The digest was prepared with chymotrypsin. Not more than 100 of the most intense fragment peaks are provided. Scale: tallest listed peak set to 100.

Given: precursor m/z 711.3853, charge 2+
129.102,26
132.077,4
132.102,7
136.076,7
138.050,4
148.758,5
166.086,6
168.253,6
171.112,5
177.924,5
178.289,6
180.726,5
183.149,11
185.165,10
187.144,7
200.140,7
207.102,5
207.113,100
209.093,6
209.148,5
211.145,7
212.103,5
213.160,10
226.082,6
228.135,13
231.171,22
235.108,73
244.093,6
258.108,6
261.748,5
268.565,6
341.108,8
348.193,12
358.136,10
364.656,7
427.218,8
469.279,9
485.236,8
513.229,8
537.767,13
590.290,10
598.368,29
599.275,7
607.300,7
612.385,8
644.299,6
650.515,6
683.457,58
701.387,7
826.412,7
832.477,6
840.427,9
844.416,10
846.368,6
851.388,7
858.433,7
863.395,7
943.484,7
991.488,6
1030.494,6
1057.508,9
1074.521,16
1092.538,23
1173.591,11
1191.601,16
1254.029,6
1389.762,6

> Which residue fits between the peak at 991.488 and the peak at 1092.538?
Here the gap is 101.050, a match for threonine (T) with its residue mass of 101.048.

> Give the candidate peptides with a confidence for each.
SFLNQDGTKTVVL, 99%

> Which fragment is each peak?
y1 at 132.102, internal LN-CO at 200.140, a2 at 207.113, y2-H2O at 213.160, internal LN at 228.135, y2 at 231.171, b2 at 235.108, internal QD at 244.093, b3 at 348.193, internal NQD at 358.136, b10-H2O++ at 537.767, b5 at 590.290, y8 at 832.477, b8-NH3 at 846.368, b8 at 863.395, b9 at 991.488, b10-H2O at 1074.521, b10 at 1092.538, b11-H2O at 1173.591, b11 at 1191.601

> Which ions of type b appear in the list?
b2, b3, b5, b8, b9, b10 and b11.

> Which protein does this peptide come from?
Putative glucosylceramidase 4 (gba-4, Q9UB00), residues 469 to 481.

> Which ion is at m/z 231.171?
Ion: y2. m/z: 231.171. Corresponds to the last 2 residues (VL), charge 1+.

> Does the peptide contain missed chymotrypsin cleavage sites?
Uncut after F2 and L3; total 2.